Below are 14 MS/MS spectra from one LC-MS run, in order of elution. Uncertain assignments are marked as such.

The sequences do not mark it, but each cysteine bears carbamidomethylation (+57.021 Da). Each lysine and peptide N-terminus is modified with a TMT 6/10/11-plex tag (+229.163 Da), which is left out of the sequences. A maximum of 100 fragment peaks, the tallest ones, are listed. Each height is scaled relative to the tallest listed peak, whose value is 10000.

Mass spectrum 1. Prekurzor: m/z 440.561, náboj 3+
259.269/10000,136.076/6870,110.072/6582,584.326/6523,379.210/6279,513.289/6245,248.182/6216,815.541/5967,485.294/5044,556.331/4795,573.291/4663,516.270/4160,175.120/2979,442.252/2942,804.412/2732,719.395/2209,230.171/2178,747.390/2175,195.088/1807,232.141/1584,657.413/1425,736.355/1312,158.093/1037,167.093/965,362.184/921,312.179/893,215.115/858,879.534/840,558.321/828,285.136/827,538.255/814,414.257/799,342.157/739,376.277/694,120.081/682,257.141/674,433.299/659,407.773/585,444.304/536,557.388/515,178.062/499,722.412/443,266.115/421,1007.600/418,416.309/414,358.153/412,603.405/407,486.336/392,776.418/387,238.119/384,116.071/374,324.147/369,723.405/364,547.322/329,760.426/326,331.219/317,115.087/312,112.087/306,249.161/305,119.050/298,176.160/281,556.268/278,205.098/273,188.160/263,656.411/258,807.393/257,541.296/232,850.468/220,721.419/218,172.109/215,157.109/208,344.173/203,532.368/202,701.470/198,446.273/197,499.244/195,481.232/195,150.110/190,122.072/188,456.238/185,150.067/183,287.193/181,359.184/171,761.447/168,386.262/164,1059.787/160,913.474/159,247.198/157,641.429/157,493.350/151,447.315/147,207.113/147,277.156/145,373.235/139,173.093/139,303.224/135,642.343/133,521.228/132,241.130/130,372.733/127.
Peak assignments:
175.12: y1
232.14: y2
379.21: y3
516.27: y4
573.29: y5
736.36: y6
807.39: y7
442.25: b2
513.29: b3
584.33: b4
747.39: b5
804.41: b6
157.11: y1-H2O
158.09: y1-NH3
215.12: y2-NH3
362.18: y3-NH3
499.24: y4-NH3
556.27: y5-NH3
481.23: y9-H2O(2+)
414.26: a2
485.29: a3
556.33: a4
719.40: a5
776.42: a6
167.09: int GH-CO
173.09: int TA
195.09: int GH
205.10: int FG
257.14: int HF-CO
285.14: int HF
342.16: int GHF
358.15: int YGH
110.07: immonium H
112.09: immonium R-NH3
120.08: immonium F
136.08: immonium Y
230.17: cleaved tag
Putative IDs: {"Q(-nh3)TAAYGHFGR": 0.75}

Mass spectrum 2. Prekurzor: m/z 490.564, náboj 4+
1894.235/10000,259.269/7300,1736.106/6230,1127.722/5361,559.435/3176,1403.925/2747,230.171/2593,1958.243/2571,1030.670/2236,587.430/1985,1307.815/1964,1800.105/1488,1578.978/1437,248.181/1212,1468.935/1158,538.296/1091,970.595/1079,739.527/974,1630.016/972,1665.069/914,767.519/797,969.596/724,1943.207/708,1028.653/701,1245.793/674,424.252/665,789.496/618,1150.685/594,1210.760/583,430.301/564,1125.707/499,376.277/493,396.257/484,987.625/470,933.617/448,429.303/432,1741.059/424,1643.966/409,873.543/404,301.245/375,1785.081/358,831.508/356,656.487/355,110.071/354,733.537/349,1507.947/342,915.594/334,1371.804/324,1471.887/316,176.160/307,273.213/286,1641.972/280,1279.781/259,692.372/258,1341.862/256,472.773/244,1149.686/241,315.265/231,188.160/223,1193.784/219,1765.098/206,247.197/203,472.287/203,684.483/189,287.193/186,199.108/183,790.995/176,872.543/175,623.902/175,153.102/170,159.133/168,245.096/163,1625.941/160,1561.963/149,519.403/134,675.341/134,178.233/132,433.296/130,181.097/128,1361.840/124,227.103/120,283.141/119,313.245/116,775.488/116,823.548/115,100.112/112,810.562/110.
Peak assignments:
376.28: y1
733.54: y2
933.62: y4
1030.67: y5
1127.72: y6
1371.80: y8
587.43: b1
684.48: b2
1210.76: y7-CH4SO
1307.82: y8-CH4SO
767.52: b3-CH4SO
559.44: a1
656.49: a2
1958.24: precursor
230.17: cleaved tag
Putative IDs: {"KPM(ox)PPAEKK via the M+1 peak": 0.98}
Modified residues: oxidation on M3
Molecular formula: C78[13C]16H160N16[15N]4O21S
Monoisotopic mass: 1957.2206 Da
Explained intensity: 30%
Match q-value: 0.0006
Taxon: Bacillus subtilis
Stretches of unproven order: A6-E7

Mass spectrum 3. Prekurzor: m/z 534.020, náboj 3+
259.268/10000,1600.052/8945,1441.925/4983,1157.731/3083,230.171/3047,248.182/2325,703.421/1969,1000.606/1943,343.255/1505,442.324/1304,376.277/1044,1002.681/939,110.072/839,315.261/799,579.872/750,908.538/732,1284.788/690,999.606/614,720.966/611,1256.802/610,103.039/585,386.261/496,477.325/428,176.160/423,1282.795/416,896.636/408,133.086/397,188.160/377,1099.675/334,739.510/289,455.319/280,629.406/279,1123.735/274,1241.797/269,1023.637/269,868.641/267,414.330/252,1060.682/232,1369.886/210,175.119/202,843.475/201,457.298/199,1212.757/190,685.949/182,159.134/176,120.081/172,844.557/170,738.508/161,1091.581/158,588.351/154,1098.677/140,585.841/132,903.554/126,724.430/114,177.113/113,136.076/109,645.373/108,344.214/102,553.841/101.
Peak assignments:
376.28: y1
477.33: y2
703.42: y4
1060.68: y5
1157.73: y6
1256.80: y7
343.26: b1
442.32: b2
896.64: b4
588.35: y3-H2O
315.26: a1
414.33: a2
868.64: a4
230.17: cleaved tag
Putative IDs: {"LVPKPETK via the M+1 peak": 0.99}
Modified residues: only the fixed ones
Molecular formula: C66[13C]12H134N13[15N]3O18
Monoisotopic mass: 1598.0376 Da
Explained intensity: 27%
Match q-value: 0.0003
Taxon: Bacillus subtilis
Stretches of unproven order: P5-E6

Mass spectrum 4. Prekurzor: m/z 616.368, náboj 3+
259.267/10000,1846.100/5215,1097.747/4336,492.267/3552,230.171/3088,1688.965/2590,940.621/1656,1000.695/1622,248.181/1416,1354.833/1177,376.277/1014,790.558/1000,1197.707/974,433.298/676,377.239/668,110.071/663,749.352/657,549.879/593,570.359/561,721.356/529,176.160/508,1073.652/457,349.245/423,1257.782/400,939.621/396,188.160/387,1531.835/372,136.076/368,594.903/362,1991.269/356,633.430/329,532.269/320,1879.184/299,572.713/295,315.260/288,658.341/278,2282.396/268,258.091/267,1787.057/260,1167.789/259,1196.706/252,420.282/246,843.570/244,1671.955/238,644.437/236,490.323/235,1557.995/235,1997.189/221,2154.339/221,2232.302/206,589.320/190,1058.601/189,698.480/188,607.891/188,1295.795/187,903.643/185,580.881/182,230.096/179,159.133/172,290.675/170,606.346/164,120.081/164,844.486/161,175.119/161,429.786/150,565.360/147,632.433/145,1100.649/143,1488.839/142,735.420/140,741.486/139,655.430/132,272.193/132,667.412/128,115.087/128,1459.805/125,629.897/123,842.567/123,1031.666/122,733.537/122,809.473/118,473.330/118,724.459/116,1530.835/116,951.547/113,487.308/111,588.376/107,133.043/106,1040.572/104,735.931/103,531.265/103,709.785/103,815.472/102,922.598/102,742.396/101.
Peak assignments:
376.28: y1
733.54: y2
790.56: y3
903.64: y4
1000.70: y5
1097.75: y6
1257.78: y7
1354.83: y8
377.24: b1
492.27: b2
589.32: b3
749.35: b4
349.25: a1
721.36: a4
1846.10: precursor
120.08: immonium F
133.04: immonium C(cam)
230.17: cleaved tag
Putative IDs: {"FDPCPPIGKK via the M+1 peak": 0.99}
Modified residues: only the fixed ones
Molecular formula: C77[13C]12H143N16[15N]3O20S
Monoisotopic mass: 1845.0791 Da
Explained intensity: 43%
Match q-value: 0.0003
Taxon: Bacillus subtilis
Stretches of unproven order: none

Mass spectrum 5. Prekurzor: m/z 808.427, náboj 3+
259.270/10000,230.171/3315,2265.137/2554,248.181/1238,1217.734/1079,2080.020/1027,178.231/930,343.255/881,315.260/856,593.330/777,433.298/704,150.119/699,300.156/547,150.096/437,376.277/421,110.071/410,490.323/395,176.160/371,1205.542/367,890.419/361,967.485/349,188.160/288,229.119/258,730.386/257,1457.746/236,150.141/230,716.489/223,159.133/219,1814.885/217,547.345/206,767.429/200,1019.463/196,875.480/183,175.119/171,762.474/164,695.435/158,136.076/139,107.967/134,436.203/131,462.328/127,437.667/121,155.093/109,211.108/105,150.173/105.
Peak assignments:
376.28: y1
433.30: y2
593.33: y3
730.39: y4
890.42: y5
1019.46: y6
1205.54: y7
2080.02: y13
343.26: b1
490.32: b2
547.35: b3
1217.73: b7
315.26: a1
462.33: a2
110.07: immonium H
230.17: cleaved tag
Putative IDs: {"IFGPTKDWECHCGK via the M+1 peak": 0.99}
Modified residues: only the fixed ones
Molecular formula: C100[13C]12H171N24[15N]3O28S2
Monoisotopic mass: 2421.2542 Da
Explained intensity: 36%
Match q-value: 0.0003
Taxon: Bacillus subtilis
Stretches of unproven order: P4-D7

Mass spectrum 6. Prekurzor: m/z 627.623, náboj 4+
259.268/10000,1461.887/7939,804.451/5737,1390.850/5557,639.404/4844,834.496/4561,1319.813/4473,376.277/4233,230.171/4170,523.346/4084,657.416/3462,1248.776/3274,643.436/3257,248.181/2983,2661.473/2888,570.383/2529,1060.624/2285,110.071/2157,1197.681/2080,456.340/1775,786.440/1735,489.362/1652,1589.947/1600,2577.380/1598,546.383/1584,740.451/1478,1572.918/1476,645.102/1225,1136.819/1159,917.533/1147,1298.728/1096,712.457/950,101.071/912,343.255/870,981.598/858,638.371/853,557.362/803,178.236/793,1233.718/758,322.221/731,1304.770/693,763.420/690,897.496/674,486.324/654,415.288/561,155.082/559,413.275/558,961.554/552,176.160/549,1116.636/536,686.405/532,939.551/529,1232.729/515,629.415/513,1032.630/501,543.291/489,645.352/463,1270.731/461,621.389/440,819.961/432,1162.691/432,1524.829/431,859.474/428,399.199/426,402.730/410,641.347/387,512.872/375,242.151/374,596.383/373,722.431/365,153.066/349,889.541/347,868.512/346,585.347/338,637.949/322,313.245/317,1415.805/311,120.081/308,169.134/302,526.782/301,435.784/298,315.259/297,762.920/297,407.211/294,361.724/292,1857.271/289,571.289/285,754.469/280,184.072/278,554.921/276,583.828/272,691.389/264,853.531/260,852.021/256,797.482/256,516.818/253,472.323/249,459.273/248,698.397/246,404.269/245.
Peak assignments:
376.28: y1
523.35: y2
638.37: y3
834.50: y5
596.38: y6(2+)
1248.78: y7
1319.81: y8
1390.85: y9
1461.89: y10
1589.95: y11
852.02: y12(2+)
343.26: b1
456.34: b2
570.38: b3
657.42: b4
804.45: b5
917.53: b6
1116.64: b8
1572.92: y11-NH3
639.40: b4-H2O
740.45: b5-CH4SO
786.44: b5-H2O
981.60: b7-CH4SO
315.26: a1
889.54: a6
242.15: int LQ
415.29: int GK
486.32: int AGK
557.36: int AAGK
101.07: immonium Q
120.08: immonium F
230.17: cleaved tag
Putative IDs: {"IINSM(ox)LQAAAGKPVN(deam)FK via the M+1 peak": 0.90}
Modified residues: oxidation on M5 and deamidation on N15
Molecular formula: C105[13C]12H195N24[15N]3O30S
Monoisotopic mass: 2505.4598 Da
Explained intensity: 56%
Taxon: Bacillus subtilis
Stretches of unproven order: P13-V14

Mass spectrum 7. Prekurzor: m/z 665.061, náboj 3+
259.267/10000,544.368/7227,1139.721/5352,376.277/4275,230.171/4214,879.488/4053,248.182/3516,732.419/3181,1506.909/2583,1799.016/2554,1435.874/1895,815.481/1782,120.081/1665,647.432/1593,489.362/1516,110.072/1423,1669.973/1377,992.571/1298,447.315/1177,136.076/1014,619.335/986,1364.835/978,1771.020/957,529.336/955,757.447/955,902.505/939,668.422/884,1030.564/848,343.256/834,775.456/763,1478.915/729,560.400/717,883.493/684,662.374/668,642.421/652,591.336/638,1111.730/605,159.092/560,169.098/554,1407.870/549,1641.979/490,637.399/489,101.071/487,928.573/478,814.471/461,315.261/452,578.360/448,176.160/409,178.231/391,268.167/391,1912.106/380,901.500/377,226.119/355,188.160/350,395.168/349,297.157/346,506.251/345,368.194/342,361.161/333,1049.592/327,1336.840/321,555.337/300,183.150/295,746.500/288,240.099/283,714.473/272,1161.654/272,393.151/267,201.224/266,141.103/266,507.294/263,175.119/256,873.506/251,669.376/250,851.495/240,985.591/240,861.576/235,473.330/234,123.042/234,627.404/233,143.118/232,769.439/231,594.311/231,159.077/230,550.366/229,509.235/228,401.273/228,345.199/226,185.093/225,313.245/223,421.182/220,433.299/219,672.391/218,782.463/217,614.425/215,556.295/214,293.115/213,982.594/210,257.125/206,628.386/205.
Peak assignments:
376.28: y1
447.32: y2
544.37: y3
714.47: y5
506.25: b2
619.34: b3
732.42: b4
879.49: b5
992.57: b6
1049.59: b7
982.59: y9-H2O
555.34: b3-CH4SO
668.42: b4-CH4SO
928.57: b6-CH4SO
985.59: b7-CH4SO
591.34: a3
851.50: a5
268.17: int GIP
120.08: immonium F
230.17: cleaved tag
Putative IDs: {"M(ox)ELLFLGTGAGIPAK via the M+1 peak": 0.99}
Modified residues: oxidation on M1
Molecular formula: C86[13C]8H156N18[15N]2O24S
Monoisotopic mass: 1991.1531 Da
Explained intensity: 34%
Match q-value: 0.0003
Taxon: Bacillus subtilis
Stretches of unproven order: M1-E2, T8-A10, G11-I12

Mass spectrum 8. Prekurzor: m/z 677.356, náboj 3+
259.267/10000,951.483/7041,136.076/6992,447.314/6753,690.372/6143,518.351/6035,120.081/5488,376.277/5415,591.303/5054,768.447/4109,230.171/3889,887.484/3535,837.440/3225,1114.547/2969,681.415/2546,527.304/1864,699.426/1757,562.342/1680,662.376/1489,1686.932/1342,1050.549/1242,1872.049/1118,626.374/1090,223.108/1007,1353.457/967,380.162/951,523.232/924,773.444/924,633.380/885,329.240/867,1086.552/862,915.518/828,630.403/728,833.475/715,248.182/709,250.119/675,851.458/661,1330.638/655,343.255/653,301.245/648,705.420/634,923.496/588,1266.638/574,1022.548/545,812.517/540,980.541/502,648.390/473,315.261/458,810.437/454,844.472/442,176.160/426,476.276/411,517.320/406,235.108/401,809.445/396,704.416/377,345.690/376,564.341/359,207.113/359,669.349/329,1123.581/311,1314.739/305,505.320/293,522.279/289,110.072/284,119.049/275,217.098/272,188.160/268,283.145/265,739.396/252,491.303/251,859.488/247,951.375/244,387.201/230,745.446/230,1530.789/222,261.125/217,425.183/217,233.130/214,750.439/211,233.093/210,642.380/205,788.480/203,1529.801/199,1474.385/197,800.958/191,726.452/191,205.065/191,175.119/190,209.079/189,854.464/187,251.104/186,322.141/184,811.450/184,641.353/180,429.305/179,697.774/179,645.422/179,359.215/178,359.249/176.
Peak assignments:
376.28: y1
447.31: y2
518.35: y3
681.42: y4
768.45: y5
915.52: y6
329.24: b1
476.28: b2
591.30: b3
690.37: b4
837.44: b5
951.48: b6
1114.55: b7
359.25: y1-NH3
429.31: y2-H2O
750.44: y5-H2O
527.30: b3-CH4SO
626.37: b4-CH4SO
773.44: b5-CH4SO
887.48: b6-CH4SO
1050.55: b7-CH4SO
1330.64: b9-H2O
301.25: a1
662.38: a4
809.45: a5
1086.55: a7
207.11: int FS-CO
217.10: int FS-H2O
223.11: int SY-CO
233.09: int SY-H2O
235.11: int FS
251.10: int SY
322.14: int SYA
425.18: int FNY
120.08: immonium F
136.08: immonium Y
230.17: cleaved tag
Putative IDs: {"VM(ox)DVFNYFSYAAK via the M+1 peak": 0.99}
Modified residues: oxidation on M2
Molecular formula: C90[13C]8H143N17[15N]2O25S
Monoisotopic mass: 2028.0432 Da
Explained intensity: 69%
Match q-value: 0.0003
Taxon: Bacillus subtilis
Stretches of unproven order: none

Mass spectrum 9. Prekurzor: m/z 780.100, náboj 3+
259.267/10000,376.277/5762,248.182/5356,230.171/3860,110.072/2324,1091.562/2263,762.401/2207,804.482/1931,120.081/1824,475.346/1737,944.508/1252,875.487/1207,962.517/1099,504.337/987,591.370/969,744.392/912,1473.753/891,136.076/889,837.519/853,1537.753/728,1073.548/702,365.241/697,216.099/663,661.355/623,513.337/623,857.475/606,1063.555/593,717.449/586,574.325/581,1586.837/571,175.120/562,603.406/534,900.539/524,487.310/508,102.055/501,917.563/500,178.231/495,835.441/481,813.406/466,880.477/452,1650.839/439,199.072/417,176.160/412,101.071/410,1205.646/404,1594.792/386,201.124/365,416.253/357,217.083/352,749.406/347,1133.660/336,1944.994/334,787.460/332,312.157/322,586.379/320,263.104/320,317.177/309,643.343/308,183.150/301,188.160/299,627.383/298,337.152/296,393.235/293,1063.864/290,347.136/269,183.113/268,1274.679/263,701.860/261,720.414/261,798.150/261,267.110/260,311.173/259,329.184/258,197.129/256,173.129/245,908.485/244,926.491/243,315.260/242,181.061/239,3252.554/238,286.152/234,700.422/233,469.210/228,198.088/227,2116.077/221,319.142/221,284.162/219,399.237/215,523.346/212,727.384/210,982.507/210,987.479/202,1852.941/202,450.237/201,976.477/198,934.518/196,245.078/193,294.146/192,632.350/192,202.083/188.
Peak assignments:
376.28: y1
475.35: y2
603.41: y3
717.45: y4
804.48: y5
917.56: y6
416.25: b1
574.33: b3
661.36: b4
762.40: b5
875.49: b6
962.52: b7
1091.56: b8
586.38: y3-NH3
700.42: y4-NH3
787.46: y5-NH3
900.54: y6-NH3
643.34: b4-H2O
744.39: b5-H2O
857.48: b6-H2O
944.51: b7-H2O
1073.55: b8-H2O
934.52: a7
311.17: int ISQ-H2O
329.18: int ISQ
101.07: immonium Q
102.06: immonium E
230.17: cleaved tag
Putative IDs: {"WASSTLSEISQLSNQVK via the M+2 peak": 0.90, "WASSTLSEISQ(deam)LSNQVK via the M+1 peak": 0.05}
Either deamidation, or the instrument picked a heavier isotope.
Modified residues: only the fixed ones
Molecular formula: C97[13C]8H172N24[15N]2O33
Monoisotopic mass: 2335.2789 Da
Explained intensity: 40%
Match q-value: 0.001
Taxon: Bacillus subtilis
Stretches of unproven order: A2-S3, I9-Q11

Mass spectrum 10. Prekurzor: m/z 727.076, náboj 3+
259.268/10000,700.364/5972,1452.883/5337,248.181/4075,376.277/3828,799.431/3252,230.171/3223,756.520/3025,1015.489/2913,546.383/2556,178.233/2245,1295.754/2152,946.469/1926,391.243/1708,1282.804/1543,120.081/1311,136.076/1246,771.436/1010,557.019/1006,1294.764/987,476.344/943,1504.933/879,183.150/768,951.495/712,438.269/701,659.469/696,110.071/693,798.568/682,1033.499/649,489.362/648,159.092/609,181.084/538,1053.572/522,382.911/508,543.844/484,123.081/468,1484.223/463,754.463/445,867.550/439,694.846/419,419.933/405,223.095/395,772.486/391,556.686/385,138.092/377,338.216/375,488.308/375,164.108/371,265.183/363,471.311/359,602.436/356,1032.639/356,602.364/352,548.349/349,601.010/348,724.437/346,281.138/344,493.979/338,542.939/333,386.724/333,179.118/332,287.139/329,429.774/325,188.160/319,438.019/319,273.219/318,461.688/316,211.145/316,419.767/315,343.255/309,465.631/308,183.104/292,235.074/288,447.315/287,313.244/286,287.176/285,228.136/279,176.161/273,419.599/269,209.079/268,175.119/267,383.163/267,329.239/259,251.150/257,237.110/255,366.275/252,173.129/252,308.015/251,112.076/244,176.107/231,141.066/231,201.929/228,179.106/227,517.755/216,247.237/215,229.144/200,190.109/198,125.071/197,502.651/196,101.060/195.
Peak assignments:
376.28: y1
489.36: y2
546.38: y3
659.47: y4
756.52: y5
1032.64: y7
438.27: b2
700.36: b4
799.43: b5
946.47: b6
1033.50: b7
265.18: y3-NH3(2+)
867.55: y6-H2O
1015.49: b7-H2O
771.44: a5
110.07: immonium H
120.08: immonium F
230.17: cleaved tag
Putative IDs: {"AHFDVM(ox)SIFEPLGIK via the M+1 peak": 0.99}
Modified residues: oxidation on M6
Molecular formula: C96[13C]8H162N20[15N]2O26S
Monoisotopic mass: 2177.1960 Da
Explained intensity: 37%
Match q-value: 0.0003
Taxon: Bacillus subtilis
Stretches of unproven order: A1-H2, F3-D4, F9-E10

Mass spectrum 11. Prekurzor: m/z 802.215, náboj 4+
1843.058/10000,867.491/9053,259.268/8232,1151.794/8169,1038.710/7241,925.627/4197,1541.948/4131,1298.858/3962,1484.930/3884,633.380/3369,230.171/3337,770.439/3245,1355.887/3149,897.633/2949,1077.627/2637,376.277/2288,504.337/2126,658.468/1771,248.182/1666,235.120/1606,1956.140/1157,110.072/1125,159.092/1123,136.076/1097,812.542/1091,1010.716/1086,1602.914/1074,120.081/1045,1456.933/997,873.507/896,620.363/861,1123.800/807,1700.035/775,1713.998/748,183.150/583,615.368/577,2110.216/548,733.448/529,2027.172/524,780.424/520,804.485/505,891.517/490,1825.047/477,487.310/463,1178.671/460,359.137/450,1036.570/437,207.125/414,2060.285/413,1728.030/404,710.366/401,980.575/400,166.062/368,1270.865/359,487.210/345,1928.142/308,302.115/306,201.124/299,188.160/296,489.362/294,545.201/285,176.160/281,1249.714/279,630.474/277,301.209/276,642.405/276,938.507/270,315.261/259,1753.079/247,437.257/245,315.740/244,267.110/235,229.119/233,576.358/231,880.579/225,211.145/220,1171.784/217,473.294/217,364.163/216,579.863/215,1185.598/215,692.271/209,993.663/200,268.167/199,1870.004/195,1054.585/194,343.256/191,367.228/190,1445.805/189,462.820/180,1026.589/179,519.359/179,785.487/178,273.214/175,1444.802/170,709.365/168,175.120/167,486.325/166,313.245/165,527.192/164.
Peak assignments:
376.28: y1
504.34: y2
633.38: y3
770.44: y4
867.49: y5
980.58: y6
1077.63: y7
1178.67: y8
1249.71: y9
301.21: b1
658.47: b2
812.54: b4
925.63: b5
1038.71: b6
1151.79: b7
1298.86: b8
1355.89: b9
1484.93: b10
1541.95: b11
1728.03: b12
1843.06: b13
1956.14: b14
2027.17: b15
486.33: y2-H2O
487.31: y2-NH3
615.37: y3-H2O
1825.05: b13-H2O
2110.22: b16-H2O
273.21: a1
630.47: a2
897.63: a5
1010.72: a6
1123.80: a7
1270.87: a8
1456.93: a10
1700.04: a12
1928.14: a14
183.15: int PL-CO
201.12: int DL-CO
207.13: int PH-CO
211.15: int PL
229.12: int DL
235.12: int PH
267.11: int HE
268.17: int PGI
302.12: int WD
359.14: int GWD
364.16: int PHE
110.07: immonium H
120.08: immonium F
159.09: immonium W
230.17: cleaved tag
Putative IDs: {"AKPGILLFGEGWDLATPLPHEQK via the M+1 peak": 0.99}
Modified residues: only the fixed ones
Molecular formula: C142[13C]12H241N32[15N]3O38
Monoisotopic mass: 3203.8315 Da
Explained intensity: 79%
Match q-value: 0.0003
Taxon: Bacillus subtilis
Stretches of unproven order: P3-G4

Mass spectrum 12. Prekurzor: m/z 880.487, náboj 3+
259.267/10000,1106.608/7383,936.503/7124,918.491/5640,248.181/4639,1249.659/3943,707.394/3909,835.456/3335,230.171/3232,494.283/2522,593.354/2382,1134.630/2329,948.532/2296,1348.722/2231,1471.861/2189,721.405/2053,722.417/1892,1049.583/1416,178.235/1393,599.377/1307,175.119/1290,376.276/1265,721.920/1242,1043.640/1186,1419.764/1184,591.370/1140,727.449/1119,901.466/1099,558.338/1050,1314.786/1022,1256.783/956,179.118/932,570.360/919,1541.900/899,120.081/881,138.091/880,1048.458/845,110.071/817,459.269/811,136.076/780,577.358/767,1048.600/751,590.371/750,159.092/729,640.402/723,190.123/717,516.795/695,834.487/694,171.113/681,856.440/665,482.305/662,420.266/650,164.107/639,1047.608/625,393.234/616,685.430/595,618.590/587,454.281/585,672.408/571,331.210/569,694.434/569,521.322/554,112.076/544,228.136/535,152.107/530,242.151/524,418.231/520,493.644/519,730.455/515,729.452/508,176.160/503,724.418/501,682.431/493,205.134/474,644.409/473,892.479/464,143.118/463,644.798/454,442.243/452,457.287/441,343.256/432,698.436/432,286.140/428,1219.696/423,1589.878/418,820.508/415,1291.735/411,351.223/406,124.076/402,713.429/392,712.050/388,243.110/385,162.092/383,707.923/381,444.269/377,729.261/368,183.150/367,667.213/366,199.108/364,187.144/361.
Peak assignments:
175.12: y1
331.21: y3
459.27: y4
558.34: y5
721.41: y6
834.49: y7
948.53: y8
1047.61: y9
1134.63: y10
1249.66: y11
1348.72: y12
1419.76: y13
1589.88: y15
393.23: b1
494.28: b2
593.35: b3
707.39: b4
835.46: b5
936.50: b6
1049.58: b7
1106.61: b8
1219.70: b9
442.24: y4-NH3
918.49: b6-H2O
143.12: int IG-CO
171.11: int IG
228.14: int NI
242.15: int GLA
243.11: int NQ
286.14: int AVD
136.08: immonium Y
230.17: cleaved tag
Putative IDs: {"YTVNQTIGLAVDSVNIYVQGVR via the M+1 peak": 0.99}
Modified residues: only the fixed ones
Molecular formula: C115[13C]4H193N30[15N]O36
Monoisotopic mass: 2637.4329 Da
Explained intensity: 50%
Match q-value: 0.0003
Taxon: Bacillus subtilis
Stretches of unproven order: G20-V21

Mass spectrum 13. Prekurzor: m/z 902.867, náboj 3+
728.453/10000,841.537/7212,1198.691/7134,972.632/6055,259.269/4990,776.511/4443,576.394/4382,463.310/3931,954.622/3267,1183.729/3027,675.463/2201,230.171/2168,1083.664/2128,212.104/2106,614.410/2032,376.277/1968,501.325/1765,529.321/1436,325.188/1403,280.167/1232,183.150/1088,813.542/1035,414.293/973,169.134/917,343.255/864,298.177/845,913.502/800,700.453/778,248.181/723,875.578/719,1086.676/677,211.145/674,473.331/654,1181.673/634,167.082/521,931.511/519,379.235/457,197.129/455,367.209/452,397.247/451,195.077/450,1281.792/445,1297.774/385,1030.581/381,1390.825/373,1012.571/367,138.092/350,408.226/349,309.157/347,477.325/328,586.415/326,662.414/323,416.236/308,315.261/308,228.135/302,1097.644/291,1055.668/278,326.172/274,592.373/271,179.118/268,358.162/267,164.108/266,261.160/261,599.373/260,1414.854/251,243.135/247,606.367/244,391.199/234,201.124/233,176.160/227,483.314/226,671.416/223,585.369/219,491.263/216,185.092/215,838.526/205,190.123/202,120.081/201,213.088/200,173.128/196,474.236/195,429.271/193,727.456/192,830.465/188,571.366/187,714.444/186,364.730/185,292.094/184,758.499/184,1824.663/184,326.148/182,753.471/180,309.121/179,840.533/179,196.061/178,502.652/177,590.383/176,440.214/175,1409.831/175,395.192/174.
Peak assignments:
376.28: y1
463.31: y2
576.39: y3
675.46: y4
776.51: y5
875.58: y6
972.63: y7
1086.68: y8
1183.73: y9
592.37: y9(2+)
1297.77: y10
343.26: b1
414.29: b2
501.33: b3
614.41: b4
728.45: b5
841.54: b6
954.62: b7
1083.66: b8
1198.69: b9
758.50: y5-H2O
483.31: b3-H2O
1181.67: b9-NH3
1390.83: b11-H2O
315.26: a1
473.33: a3
586.42: a4
813.54: a6
1055.67: a8
169.13: int PV-CO
173.13: int SL-CO
183.15: int PL-CO
185.09: int DP-CO
197.13: int PV
201.12: int SL
211.15: int PL
212.10: int NP
213.09: int DP
228.14: int LN
243.14: int LE
280.17: int PVT-H2O
298.18: int PVT
309.16: int PNP
325.19: int PLN
326.15: int NPN
326.17: int DPL
358.16: int LED
397.25: int PVTV
408.23: int PNPV
440.21: int DPLN
230.17: cleaved tag
Putative IDs: {"LASLNILEDPLNPNPVTVLSK via the M+1 peak": 0.99}
Modified residues: only the fixed ones
Molecular formula: C117[13C]8H211N27[15N]2O36
Monoisotopic mass: 2704.5781 Da
Explained intensity: 80%
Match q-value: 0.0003
Taxon: Bacillus subtilis
Stretches of unproven order: P10-L11

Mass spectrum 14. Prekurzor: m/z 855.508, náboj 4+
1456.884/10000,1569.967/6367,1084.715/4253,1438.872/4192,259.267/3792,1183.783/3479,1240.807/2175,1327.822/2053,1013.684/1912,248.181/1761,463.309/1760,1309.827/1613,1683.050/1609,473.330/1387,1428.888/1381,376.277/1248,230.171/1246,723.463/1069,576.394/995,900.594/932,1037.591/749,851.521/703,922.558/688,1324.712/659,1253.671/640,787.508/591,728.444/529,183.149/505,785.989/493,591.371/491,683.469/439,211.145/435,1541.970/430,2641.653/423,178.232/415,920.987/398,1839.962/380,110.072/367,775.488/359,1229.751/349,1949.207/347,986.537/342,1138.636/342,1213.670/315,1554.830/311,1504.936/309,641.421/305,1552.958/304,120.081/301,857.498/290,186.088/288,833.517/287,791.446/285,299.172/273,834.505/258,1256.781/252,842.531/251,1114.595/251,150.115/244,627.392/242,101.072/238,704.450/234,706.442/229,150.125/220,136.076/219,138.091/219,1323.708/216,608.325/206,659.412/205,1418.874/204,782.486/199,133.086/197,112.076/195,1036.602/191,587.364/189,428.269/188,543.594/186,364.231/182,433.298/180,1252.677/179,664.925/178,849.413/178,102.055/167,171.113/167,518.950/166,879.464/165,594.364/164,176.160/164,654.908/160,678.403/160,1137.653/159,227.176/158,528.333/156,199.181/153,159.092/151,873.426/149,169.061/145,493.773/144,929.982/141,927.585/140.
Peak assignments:
376.28: y1
463.31: y2
576.39: y3
723.46: y4
851.52: y5
922.56: y6
1036.60: y7
1137.65: y8
1252.68: y9
1323.71: y10
787.51: b3
900.59: b4
1013.68: b5
1084.72: b6
1183.78: b7
1240.81: b8
1456.88: b10
1569.97: b11
1683.05: b12
706.44: y4-NH3
833.52: y5-H2O
1309.83: b9-H2O
1438.87: b10-H2O
1428.89: a10
1541.97: a11
171.11: int AV
186.09: int GQ
199.18: int II-CO
227.18: int II
299.17: int LGQ
101.07: immonium Q
102.06: immonium E
120.08: immonium F
230.17: cleaved tag
1253.67: y9 iso1
1324.71: y10 iso1
Putative IDs: {"KAEIIAVGSELLLGQIAN(deam)TNAQFISK via the M+2 peak": 0.45, "KAEIIAVGSELLLGQIANTN(deam)AQFISK via the M+2 peak": 0.45}
Taxon: Bacillus subtilis

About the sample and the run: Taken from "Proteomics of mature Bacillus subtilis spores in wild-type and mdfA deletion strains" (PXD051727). Sample organism: Bacillus subtilis PY79. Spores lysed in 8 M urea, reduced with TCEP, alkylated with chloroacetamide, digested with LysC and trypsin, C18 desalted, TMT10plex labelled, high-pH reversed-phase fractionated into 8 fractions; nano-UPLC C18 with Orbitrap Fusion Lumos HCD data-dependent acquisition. Recorded for this sample: strain: PY79; material: mature spores; extract: high pH reversed-phase peptide fraction; fraction: 7. Digestion enzyme: trypsin.